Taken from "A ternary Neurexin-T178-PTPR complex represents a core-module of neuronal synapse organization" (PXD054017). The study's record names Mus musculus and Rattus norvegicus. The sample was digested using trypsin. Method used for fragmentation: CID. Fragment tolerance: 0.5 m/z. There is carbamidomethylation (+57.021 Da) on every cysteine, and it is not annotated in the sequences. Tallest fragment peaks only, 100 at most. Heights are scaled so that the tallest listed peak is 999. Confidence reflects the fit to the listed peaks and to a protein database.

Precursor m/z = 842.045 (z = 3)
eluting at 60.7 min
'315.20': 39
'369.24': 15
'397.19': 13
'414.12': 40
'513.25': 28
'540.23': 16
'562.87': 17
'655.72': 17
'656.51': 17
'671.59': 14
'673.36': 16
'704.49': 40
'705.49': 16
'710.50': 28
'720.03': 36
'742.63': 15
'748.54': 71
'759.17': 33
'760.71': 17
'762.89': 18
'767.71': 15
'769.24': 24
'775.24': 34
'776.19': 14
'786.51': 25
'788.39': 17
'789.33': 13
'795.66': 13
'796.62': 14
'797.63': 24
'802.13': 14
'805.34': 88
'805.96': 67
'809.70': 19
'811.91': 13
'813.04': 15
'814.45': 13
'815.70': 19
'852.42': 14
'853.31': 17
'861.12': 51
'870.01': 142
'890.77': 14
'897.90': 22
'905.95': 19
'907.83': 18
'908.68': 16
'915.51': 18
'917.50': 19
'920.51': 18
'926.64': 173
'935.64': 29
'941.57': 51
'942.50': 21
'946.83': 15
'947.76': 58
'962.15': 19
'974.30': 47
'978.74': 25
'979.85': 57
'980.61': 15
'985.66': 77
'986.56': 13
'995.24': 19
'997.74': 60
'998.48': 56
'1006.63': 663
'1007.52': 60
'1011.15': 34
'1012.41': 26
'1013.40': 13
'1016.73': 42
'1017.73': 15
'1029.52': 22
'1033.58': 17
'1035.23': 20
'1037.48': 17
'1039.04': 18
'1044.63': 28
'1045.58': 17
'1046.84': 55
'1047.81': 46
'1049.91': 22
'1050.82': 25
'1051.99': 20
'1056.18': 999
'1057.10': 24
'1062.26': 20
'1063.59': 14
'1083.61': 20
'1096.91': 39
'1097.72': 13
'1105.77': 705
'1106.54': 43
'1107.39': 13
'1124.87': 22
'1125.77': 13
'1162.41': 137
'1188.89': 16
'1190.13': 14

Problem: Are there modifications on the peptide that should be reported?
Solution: No reportable modification.

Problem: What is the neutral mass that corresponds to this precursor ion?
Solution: By the relation M = (m/z − 1.00728) × 3, M is 2523.113 Da.

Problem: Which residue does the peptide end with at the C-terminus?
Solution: It is lysine (K).

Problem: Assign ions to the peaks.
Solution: y11²⁺ = 720.03; y12²⁺ = 748.54; y13²⁺ = 805.34; y14²⁺ = 870.01; y15²⁺ = 926.64; y16²⁺ = 1006.63; y17²⁺ = 1056.18; y18²⁺ = 1105.77; y19²⁺ = 1162.41; b3 = 315.20; b4 = 414.12; b5 = 513.25; b7 = 786.51; b9 = 1029.52

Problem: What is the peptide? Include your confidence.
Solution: SNIVVCLENGQWSSHETFCEK 0.99

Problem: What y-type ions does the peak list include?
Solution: y11, y12, y13, y14, y15, y16, y17, y18 and y19.